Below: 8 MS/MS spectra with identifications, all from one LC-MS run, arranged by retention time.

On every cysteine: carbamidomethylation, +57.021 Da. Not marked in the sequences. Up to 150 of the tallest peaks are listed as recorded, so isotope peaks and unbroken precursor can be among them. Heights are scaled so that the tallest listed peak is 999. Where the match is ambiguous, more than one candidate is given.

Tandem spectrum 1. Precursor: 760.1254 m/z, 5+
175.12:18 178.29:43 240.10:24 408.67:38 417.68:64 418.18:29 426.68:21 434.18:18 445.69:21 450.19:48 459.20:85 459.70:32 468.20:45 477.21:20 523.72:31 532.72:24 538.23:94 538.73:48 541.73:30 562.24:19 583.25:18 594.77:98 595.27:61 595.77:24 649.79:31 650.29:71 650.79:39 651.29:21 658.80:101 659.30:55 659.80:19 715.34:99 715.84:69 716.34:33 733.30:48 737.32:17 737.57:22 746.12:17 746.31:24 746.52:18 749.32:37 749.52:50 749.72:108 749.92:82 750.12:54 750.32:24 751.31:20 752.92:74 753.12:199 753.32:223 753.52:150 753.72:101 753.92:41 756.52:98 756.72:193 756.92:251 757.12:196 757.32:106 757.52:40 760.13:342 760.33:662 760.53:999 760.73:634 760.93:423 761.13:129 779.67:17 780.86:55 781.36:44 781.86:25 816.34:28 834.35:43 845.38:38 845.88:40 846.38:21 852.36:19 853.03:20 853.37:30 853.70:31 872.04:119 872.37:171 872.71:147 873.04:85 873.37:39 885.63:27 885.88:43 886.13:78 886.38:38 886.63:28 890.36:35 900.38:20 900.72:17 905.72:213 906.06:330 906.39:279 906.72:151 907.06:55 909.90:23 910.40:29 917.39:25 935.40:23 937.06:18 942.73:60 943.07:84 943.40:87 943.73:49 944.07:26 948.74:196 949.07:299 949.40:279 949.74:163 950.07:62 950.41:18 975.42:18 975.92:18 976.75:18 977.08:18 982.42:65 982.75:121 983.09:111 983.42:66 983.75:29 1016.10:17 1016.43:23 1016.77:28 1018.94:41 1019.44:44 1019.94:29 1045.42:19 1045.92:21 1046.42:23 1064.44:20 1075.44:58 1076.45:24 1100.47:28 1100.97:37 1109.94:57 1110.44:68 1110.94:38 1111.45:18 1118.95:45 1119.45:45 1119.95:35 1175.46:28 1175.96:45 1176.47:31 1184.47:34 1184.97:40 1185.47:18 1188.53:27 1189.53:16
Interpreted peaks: y1 = 175.12; b2-H2O = 240.10; b8-H2O++ = 417.68; b8-H2O++ isotope = 418.18; b8++ = 426.68; b4-H2O = 434.18; y7++ = 445.69; b9-H2O++ = 468.20; b9++ = 477.21; b10-H2O++ = 532.72; y9++ = 538.23; y9++ isotope = 538.73; b10++ = 541.73; b5-H2O = 562.24; b11-H2O++ = 583.25; y10++ = 594.77; y10++ isotope = 595.27; y10++ 2nd isotope = 595.77; y11-H2O++ = 649.79; y11-NH3++ = 650.29; y11-NH3++ isotope = 650.79; y11-NH3++ 2nd isotope = 651.29; y11++ = 658.80; y11++ isotope = 659.30; y11++ 2nd isotope = 659.80; y12++ = 715.34; y12++ isotope = 715.84; y12++ 2nd isotope = 716.34; b7-H2O = 733.30; parent-H2O^5 = 756.52; parent-NH3^5 = 756.72; parent-NH3^5 isotope = 756.92; parent-NH3^5 2nd isotope = 757.12; parent-NH3^5 3rd isotope = 757.32; parent^5 = 760.13; parent^5 isotope = 760.33; parent^5 2nd isotope = 760.53; parent^5 3rd isotope = 760.73; y19+++ = 779.67; y13++ = 780.86; y13++ isotope = 781.36; y13++ 2nd isotope = 781.86; b8-H2O = 834.35; y14++ = 845.38; y14++ isotope = 845.88; y14++ 2nd isotope = 846.38; b8 = 852.36; y21+++ = 853.03; y21+++ isotope = 853.37; y21+++ 2nd isotope = 853.70; y22+++ = 872.04; y22+++ isotope = 872.37; y22+++ 2nd isotope = 872.71; y22+++ 3rd isotope = 873.04; y7 = 890.36; y23+++ = 905.72; y23+++ isotope = 906.06; y23+++ 2nd isotope = 906.39; y23+++ 3rd isotope = 906.72; y15++ = 909.90; y15++ isotope = 910.40; b9-H2O = 935.40; y24+++ = 948.74; y24+++ isotope = 949.07; y24+++ 2nd isotope = 949.40; y24+++ 3rd isotope = 949.74; y16++ = 975.42; y16++ isotope = 975.92; y25+++ = 982.42; y25+++ isotope = 982.75; y25+++ 2nd isotope = 983.09; y25+++ 3rd isotope = 983.42; y26+++ = 1016.10; y26+++ isotope = 1016.43; y26+++ 2nd isotope = 1016.77; y17++ = 1018.94; y17++ isotope = 1019.44; y17++ 2nd isotope = 1019.94; b19-H2O++ = 1045.42; b19-H2O++ isotope = 1045.92; b19-H2O++ 2nd isotope = 1046.42; b10-H2O = 1064.44; y9 = 1075.44; y9 isotope = 1076.45; y18++ = 1100.47; y18++ isotope = 1100.97; b20-H2O++ = 1109.94; b20-H2O++ isotope = 1110.44; b20-H2O++ 2nd isotope = 1110.94; b20-H2O++ 3rd isotope = 1111.45; b20++ = 1118.95; b20++ isotope = 1119.45; b20++ 2nd isotope = 1119.95; b21-H2O++ = 1175.46; b21-NH3++ = 1175.96; b21-NH3++ isotope = 1176.47; b21++ = 1184.47; b21++ isotope = 1184.97; b21++ 2nd isotope = 1185.47; y10 = 1188.53; y10 isotope = 1189.53
Top candidate: EQGHQGNTTETGGYHYSMEEMLQLGQHCSMAER, near certain
Cleavages seen: 19 of 32

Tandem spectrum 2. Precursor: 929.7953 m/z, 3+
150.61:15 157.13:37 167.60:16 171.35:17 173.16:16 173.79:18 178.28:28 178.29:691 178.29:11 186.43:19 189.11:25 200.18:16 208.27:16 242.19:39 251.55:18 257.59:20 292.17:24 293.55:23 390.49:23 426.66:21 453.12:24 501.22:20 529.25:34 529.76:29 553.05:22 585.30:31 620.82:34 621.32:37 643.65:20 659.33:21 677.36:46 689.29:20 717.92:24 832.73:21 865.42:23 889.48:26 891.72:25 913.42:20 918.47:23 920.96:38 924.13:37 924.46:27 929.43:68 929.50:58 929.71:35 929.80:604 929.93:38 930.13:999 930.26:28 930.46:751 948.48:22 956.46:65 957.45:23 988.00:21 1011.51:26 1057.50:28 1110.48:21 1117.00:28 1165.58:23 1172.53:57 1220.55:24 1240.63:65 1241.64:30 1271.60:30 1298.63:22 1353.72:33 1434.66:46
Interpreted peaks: a3 = 242.19; y9++ = 529.25; y9++ isotope = 529.76; b11++ = 585.30; b12++ = 620.82; b12++ isotope = 621.32; b13++ = 677.36; y5 = 689.29; y15-NH3++ = 865.42; parent-NH3+++ = 924.13; parent-NH3+++ isotope = 924.46; parent+++ = 929.80; parent+++ isotope = 930.13; parent+++ 2nd isotope = 930.46; y8 = 956.46; y8 isotope = 957.45; y9 = 1057.50; y10 = 1172.53; b12 = 1240.63; b12 isotope = 1241.64; y11 = 1271.60; b13 = 1353.72; y12 = 1434.66
Top candidate: IVGIHTEGAYQAIYVDTPGLHM[Oxidation]EEK, very likely
Cleavages seen: 8 of 24

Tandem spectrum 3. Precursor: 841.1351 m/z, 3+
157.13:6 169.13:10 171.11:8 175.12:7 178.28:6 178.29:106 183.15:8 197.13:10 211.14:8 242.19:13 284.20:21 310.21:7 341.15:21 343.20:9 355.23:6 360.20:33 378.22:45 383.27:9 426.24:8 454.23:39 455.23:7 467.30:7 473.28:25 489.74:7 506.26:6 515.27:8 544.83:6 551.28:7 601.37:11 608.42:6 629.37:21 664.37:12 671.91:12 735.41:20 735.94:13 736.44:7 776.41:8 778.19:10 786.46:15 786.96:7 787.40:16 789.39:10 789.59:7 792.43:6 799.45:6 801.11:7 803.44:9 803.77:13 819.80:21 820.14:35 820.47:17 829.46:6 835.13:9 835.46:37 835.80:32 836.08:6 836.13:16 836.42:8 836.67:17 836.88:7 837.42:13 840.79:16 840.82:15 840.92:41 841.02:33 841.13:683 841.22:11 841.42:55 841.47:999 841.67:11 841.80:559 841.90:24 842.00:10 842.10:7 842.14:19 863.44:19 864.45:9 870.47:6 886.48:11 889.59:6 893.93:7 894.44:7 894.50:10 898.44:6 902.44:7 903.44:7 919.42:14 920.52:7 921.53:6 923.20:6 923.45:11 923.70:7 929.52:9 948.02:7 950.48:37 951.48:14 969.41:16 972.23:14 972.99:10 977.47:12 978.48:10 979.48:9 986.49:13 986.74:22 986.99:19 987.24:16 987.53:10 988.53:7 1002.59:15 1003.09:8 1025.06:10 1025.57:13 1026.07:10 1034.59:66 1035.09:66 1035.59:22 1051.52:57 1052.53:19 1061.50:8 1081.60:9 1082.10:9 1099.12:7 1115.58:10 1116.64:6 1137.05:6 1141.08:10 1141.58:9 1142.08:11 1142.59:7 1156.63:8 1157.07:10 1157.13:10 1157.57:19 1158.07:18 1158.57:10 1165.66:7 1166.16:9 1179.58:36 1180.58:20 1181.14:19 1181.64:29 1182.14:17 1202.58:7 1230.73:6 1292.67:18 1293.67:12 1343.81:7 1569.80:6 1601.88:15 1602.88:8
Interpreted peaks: int(PV-CO) = 169.13; int(IG) = 171.11; y1 = 175.12; a2 = 183.15; int(PV) = 197.13; b2 = 211.14; int(PVL) = 310.21; int(PDQ) = 341.15; int(IQT) = 343.20; int(LIQ) = 355.23; y4 = 360.20; a4 = 426.24; b4 = 454.23; b4 isotope = 455.23; int(PLAGK) = 467.30; y5 = 473.28; b5 = 551.28; y7 = 629.37; b6 = 664.37; b13++ = 671.91; b7 = 735.41; b14++ = 735.94; b14++ isotope = 736.44; y8 = 776.41; b15++ = 786.46; b15++ isotope = 786.96; b8 = 792.43; y9-CH4SO = 799.45; y24+++ = 803.44; y24+++ isotope = 803.77; parent-CH4SO+++ = 819.80; parent-CH4SO+++ isotope = 820.14; parent-CH4SO+++ 2nd isotope = 820.47; parent-H2O+++ = 835.13; parent-NH3+++ = 835.46; parent-NH3+++ isotope = 835.80; parent-NH3+++ 2nd isotope = 836.13; parent+++ = 841.13; parent+++ isotope = 841.47; parent+++ 2nd isotope = 841.80; y9 = 863.44; y9 isotope = 864.45; y10-CH4SO = 886.48; b9 = 920.52; b9 isotope = 921.53; y19++ = 929.52; y10 = 950.48; y10 isotope = 951.48; y11-CH4SO = 987.53; y11-CH4SO isotope = 988.53; y21-CH4SO++ = 1002.59; y21-CH4SO++ isotope = 1003.09; b20++ = 1025.06; b20++ isotope = 1025.57; b20++ 2nd isotope = 1026.07; y21++ = 1034.59; y21++ isotope = 1035.09; y21++ 2nd isotope = 1035.59; y11 = 1051.52; y11 isotope = 1052.53; b21++ = 1081.60; b21++ isotope = 1082.10; y12-CH4SO = 1115.58; b11 = 1116.64; y12 = 1179.58; y12 isotope = 1180.58; y13 = 1292.67; y13 isotope = 1293.67; y16 = 1601.88; y16 isotope = 1602.88
Top candidate: LPDQPLAGKPVLIQTSSM[Oxidation]GVIGGAR, near certain
Cleavages seen: 19 of 24

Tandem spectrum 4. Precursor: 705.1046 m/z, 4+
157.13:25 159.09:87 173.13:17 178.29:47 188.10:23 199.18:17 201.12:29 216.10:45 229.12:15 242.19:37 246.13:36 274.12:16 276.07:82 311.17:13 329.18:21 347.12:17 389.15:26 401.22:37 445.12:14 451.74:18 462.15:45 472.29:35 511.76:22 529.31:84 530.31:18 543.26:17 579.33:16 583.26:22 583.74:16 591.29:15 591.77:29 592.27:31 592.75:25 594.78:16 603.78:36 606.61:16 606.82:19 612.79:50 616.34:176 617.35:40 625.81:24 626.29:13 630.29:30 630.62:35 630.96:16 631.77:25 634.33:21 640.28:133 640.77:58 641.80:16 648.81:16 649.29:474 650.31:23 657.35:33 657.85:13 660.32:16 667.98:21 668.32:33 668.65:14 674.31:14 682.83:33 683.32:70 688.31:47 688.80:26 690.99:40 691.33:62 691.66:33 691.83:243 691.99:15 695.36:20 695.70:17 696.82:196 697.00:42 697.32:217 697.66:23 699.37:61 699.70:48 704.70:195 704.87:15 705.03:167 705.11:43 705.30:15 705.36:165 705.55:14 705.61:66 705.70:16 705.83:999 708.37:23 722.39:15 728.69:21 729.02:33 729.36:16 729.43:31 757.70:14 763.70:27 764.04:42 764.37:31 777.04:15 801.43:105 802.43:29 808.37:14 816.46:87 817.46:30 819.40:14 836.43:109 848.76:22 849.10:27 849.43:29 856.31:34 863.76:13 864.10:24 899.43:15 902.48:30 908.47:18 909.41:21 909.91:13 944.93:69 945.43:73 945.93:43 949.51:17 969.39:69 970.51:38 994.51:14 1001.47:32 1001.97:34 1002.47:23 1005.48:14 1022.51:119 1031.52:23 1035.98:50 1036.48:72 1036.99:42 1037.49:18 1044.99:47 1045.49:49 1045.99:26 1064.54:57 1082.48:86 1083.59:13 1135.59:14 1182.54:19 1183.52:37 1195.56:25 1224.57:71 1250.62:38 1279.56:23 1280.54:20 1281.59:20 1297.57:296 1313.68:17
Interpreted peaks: a2 = 246.13; b2 = 274.12; y4 = 472.29; y5 = 529.31; y5 isotope = 530.31; b15+++ = 606.61; y6 = 616.34; y6 isotope = 617.35; b16+++ = 630.29; b16+++ isotope = 630.62; b16+++ 2nd isotope = 630.96; b17+++ = 667.98; b17+++ isotope = 668.32; b17+++ 2nd isotope = 668.65; b18+++ = 697.00; parent++++ = 705.11; y7 = 729.43; b20+++ = 763.70; b20+++ isotope = 764.04; b20+++ 2nd isotope = 764.37; y8 = 816.46; y8 isotope = 817.46; y23+++ = 848.76; y23+++ isotope = 849.10; y23+++ 2nd isotope = 849.43; b15++ = 909.41; b15++ isotope = 909.91; b16++ = 944.93; b16++ isotope = 945.43; b16++ 2nd isotope = 945.93; b17++ = 1001.47; b17++ isotope = 1001.97; b17++ 2nd isotope = 1002.47; b18-H2O++ = 1035.98; b18-NH3++ = 1036.48; b18-NH3++ isotope = 1036.99; b18-NH3++ 2nd isotope = 1037.49; b18++ = 1044.99; b18++ isotope = 1045.49; b18++ 2nd isotope = 1045.99
Top candidate: CLAACIFDEHREPFAAISISGPISR, very likely
Cleavages seen: 8 of 24

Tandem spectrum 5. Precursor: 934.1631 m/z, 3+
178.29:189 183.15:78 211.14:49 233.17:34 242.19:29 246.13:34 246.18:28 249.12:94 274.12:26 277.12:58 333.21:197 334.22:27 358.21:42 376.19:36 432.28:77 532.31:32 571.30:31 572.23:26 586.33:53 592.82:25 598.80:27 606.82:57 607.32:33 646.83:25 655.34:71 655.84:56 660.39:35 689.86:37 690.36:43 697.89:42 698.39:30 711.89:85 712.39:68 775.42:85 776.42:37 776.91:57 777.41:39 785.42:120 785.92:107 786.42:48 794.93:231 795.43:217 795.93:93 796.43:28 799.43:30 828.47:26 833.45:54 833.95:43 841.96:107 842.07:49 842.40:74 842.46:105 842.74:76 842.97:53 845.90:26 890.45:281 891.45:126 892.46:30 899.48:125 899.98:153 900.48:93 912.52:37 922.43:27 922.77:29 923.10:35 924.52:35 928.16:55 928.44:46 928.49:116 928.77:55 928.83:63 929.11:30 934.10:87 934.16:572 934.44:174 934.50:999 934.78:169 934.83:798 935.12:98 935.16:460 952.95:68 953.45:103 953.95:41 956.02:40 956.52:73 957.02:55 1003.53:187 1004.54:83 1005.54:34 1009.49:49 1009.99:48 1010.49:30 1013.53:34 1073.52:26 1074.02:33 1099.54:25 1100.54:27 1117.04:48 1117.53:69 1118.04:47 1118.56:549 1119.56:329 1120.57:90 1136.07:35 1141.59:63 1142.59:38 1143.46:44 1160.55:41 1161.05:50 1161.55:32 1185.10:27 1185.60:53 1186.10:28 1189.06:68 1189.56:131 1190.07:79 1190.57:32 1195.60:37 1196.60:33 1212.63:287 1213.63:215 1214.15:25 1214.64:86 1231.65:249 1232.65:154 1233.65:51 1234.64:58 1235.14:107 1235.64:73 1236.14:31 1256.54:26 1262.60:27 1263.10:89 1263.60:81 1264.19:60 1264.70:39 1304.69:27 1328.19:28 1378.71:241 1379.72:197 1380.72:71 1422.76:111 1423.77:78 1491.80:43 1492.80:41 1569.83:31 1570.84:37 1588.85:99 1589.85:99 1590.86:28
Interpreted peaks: int(PI-CO) = 183.15; int(PI) = 211.14; b2 = 242.19; y2 = 246.18; y3 = 333.21; y3 isotope = 334.22; int(PIF) = 358.21; int(FLD) = 376.19; y4 = 432.28; b10++ = 571.30; int(PIFLD) = 586.33; b11++ = 606.82; b11++ isotope = 607.32; b12-NH3++ = 646.83; b12++ = 655.34; b12++ isotope = 655.84; y6 = 660.39; y12++ = 689.86; y12++ isotope = 690.36; b13++ = 711.89; b13++ isotope = 712.39; y7 = 775.42; y7 isotope = 776.42; b14-NH3++ = 776.91; b14-NH3++ isotope = 777.41; b14++ = 785.42; b14++ isotope = 785.92; b14++ 2nd isotope = 786.42; y14++ = 794.93; y14++ isotope = 795.43; y14++ 2nd isotope = 795.93; y14++ 3rd isotope = 796.43; b7 = 799.43; b15-NH3++ = 833.45; b15-NH3++ isotope = 833.95; b15++ = 841.96; b15++ isotope = 842.46; b15++ 2nd isotope = 842.97; y8 = 890.45; y8 isotope = 891.45; y8 2nd isotope = 892.46; b16++ = 899.48; b16++ isotope = 899.98; b16++ 2nd isotope = 900.48; b8 = 912.52; parent-H2O+++ = 928.16; parent-NH3+++ = 928.49; parent-NH3+++ isotope = 928.83; parent+++ = 934.16; parent+++ isotope = 934.50; parent+++ 2nd isotope = 934.83; parent+++ 3rd isotope = 935.16; b17++ = 956.02; b17++ isotope = 956.52; b17++ 2nd isotope = 957.02; y9 = 1003.53; y9 isotope = 1004.54; y9 2nd isotope = 1005.54; b18++ = 1013.53; y10-H2O = 1100.54; y10 = 1118.56; y10 isotope = 1119.56; y10 2nd isotope = 1120.57; b10 = 1141.59; b10 isotope = 1142.59; b21++ = 1185.10; b21++ isotope = 1185.60; b21++ 2nd isotope = 1186.10; b11-NH3 = 1195.60; b11-NH3 isotope = 1196.60; b11 = 1212.63; b11 isotope = 1213.63; b11 2nd isotope = 1214.64; y11 = 1231.65; y11 isotope = 1232.65; y11 2nd isotope = 1233.65; b22++ = 1234.64; b22++ isotope = 1235.14; b22++ 2nd isotope = 1235.64; b22++ 3rd isotope = 1236.14; y12 = 1378.71; y12 isotope = 1379.72; y12 2nd isotope = 1380.72; b13 = 1422.76; b13 isotope = 1423.77; y13 = 1491.80; y13 isotope = 1492.80; b14 = 1569.83; y14-H2O = 1570.84; y14 = 1588.85; y14 isotope = 1589.85; y14 2nd isotope = 1590.86
Top candidate: LKTDINNLNDAPIFLDIDDEVVSVK, near certain
Cleavages seen: 16 of 24

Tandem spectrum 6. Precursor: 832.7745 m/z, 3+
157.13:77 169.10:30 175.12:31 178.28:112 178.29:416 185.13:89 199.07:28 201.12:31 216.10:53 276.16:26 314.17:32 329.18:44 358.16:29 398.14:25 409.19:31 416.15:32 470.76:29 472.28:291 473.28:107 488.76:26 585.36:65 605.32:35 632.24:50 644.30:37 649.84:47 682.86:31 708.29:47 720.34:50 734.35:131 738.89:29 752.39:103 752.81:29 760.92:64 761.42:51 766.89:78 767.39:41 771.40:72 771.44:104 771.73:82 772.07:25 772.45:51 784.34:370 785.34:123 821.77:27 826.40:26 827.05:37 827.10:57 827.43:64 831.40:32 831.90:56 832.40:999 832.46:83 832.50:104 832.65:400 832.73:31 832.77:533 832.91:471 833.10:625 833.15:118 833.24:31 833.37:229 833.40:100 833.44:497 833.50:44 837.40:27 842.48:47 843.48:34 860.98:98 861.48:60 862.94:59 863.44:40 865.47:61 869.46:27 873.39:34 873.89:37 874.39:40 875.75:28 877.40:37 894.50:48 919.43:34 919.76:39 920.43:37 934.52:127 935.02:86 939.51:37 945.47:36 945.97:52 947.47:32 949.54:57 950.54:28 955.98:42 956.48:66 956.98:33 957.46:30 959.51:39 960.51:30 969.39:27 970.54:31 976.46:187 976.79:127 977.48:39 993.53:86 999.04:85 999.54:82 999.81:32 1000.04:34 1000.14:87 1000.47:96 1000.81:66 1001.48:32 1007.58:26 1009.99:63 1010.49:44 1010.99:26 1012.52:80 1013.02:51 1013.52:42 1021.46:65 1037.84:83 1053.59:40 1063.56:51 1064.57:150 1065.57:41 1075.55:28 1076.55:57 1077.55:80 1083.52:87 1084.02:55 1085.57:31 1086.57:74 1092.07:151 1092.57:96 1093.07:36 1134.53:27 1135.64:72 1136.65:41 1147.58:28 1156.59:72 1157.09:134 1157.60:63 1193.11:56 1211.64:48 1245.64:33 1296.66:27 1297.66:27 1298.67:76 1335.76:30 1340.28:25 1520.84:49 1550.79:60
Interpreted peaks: a2 = 157.13; b2 = 185.13; b3 = 314.17; int(QSI) = 329.18; y4-NH3 = 472.28; y4-NH3 isotope = 473.28; y14++ = 760.92; y14++ isotope = 761.42; y21+++ = 771.40; y21+++ isotope = 771.73; y21+++ 2nd isotope = 772.07; parent-NH3+++ = 827.10; parent-NH3+++ isotope = 827.43; parent+++ = 832.77; parent+++ isotope = 833.10; y16++ = 860.98; y16++ isotope = 861.48; b8 = 877.40; y17++ = 934.52; y17++ isotope = 935.02; y8 = 949.54; y8 isotope = 950.54; b9 = 976.46; y18++ = 999.04; y18++ isotope = 999.54; y18++ 2nd isotope = 1000.04; y19++ = 1063.56; y20++ = 1092.07; y20++ isotope = 1092.57; y20++ 2nd isotope = 1093.07; y10 = 1135.64; y10 isotope = 1136.65; y21-H2O++ = 1147.58; y21++ = 1156.59; y21++ isotope = 1157.09; y21++ 2nd isotope = 1157.60; y12 = 1335.76; y14 = 1520.84
Top candidate: LAEGEEFTVGQSISVELFADVKK, near certain
Cleavages seen: 11 of 22

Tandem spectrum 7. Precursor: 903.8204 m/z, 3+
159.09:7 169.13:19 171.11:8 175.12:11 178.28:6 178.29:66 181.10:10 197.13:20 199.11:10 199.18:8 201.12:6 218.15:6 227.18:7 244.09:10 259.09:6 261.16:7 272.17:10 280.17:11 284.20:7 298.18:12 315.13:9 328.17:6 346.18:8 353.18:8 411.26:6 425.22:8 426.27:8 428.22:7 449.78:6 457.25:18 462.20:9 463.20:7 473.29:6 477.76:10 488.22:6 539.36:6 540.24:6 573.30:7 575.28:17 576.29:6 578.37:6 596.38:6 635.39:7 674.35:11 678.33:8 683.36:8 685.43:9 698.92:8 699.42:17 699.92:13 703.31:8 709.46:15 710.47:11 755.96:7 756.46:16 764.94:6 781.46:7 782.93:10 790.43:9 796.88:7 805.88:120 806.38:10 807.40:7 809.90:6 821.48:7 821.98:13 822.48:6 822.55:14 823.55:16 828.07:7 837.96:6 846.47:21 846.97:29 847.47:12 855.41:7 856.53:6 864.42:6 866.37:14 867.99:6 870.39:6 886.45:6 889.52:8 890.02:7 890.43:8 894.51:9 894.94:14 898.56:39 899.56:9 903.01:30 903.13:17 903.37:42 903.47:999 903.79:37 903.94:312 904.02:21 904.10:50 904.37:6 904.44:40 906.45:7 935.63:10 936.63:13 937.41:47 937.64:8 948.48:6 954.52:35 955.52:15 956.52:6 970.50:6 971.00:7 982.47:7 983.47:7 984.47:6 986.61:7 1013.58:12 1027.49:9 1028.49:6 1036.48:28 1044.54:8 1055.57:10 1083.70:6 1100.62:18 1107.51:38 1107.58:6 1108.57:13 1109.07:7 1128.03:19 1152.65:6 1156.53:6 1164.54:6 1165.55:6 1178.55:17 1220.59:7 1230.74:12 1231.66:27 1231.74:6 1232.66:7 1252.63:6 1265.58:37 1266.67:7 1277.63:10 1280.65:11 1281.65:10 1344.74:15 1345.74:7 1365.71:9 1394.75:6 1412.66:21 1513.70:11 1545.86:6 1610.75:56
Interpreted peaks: y1 = 175.12; a2 = 201.12; y8++ = 449.78; b13-H2O++ = 674.35; b13++ = 683.36; y14++ = 764.94; y8 = 898.56; y8 isotope = 899.56; b17++ = 906.45; y9 = 1013.58; y10 = 1100.62; y11 = 1231.66; y11 isotope = 1232.66; b12 = 1252.63; y12 = 1344.74; y12 isotope = 1345.74; b13 = 1365.71
Top candidate: DLKPVVEMGPDALIMSDPGLIMLVR, very likely
Cleavages seen: 8 of 24

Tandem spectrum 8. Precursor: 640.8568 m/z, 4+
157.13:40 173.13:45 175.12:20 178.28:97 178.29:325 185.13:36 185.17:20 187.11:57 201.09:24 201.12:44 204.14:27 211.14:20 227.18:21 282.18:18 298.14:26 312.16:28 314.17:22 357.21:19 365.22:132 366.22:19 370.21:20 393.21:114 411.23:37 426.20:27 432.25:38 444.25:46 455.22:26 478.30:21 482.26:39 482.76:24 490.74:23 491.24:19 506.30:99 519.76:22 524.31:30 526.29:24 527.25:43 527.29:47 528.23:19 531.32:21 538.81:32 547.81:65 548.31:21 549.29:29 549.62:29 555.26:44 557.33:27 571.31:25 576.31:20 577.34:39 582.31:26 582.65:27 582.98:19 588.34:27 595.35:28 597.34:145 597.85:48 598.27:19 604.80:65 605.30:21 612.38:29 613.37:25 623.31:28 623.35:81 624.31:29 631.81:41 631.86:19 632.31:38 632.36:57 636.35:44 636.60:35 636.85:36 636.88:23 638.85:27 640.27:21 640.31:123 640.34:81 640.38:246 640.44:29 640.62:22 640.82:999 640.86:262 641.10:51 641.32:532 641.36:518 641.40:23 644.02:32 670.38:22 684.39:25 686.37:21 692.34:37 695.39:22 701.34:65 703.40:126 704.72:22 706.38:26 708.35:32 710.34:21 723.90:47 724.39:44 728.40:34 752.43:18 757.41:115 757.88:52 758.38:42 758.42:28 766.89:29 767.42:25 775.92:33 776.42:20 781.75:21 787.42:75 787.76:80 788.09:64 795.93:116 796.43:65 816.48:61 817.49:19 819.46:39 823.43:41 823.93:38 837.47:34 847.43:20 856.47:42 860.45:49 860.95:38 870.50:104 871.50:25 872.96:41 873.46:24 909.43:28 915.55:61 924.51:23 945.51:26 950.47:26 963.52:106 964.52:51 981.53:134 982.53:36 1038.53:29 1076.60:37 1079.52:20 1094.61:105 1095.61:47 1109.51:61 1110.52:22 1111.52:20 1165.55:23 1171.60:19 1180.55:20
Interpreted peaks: y2-NH3 = 187.11; y2 = 204.14; y4 = 432.25; y5 = 531.32; y6 = 632.36; parent-H2O++++ = 636.35; parent++++ = 640.86; y7-NH3 = 686.37; b13-H2O++ = 701.34; y7 = 703.40; b13++ = 710.34; b14-H2O++ = 757.88; b14-H2O++ isotope = 758.38; b14++ = 766.89; y8 = 816.48; y8 isotope = 817.49; b15++ = 823.43; b15++ isotope = 823.93; b16++ = 872.96; b16++ isotope = 873.46; y9 = 915.55
Top candidate: TM[Oxidation]VDDLKNQLGSTIIVLATVVEGK, very likely
Cleavages seen: 9 of 23

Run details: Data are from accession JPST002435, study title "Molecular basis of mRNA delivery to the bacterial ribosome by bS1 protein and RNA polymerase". The biological source of the sample is Escherichia coli. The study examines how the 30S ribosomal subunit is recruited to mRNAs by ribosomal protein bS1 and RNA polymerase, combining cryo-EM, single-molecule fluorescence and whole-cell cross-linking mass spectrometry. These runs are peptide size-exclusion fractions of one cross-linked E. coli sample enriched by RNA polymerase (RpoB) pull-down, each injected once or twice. Whole-cell cross-linking of E. coli, RpoB pull-down, digestion, peptide size-exclusion chromatography fractionation; LC-MS/MS on Orbitrap Fusion Lumos. Sample conditions: fraction: peptide SEC fraction 7. Protease for the digest: trypsin. The fragmentation method was HCD, and the measurements were made on Orbitrap Fusion Lumos.